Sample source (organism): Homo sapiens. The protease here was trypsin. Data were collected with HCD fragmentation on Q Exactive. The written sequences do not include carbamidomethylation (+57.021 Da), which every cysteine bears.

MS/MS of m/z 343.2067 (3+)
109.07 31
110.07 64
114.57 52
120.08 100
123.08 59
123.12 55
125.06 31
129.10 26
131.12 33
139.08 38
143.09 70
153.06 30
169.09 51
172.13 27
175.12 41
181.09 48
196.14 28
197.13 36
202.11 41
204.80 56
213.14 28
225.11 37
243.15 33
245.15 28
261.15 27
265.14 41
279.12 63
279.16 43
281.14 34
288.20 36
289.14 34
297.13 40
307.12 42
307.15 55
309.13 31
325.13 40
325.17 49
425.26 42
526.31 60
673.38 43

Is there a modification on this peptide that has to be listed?
Modifications to report: none.

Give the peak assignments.
175.12: y1+ +R; 288.20: y2+ +L; 425.26: y3+ +H; 213.14: y3++; 526.31: y4+ +T; 673.38: y5+ +F; 110.07: immonium H; 120.08: immonium F

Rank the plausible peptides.
LQLFTHLR
Match confidence: 99%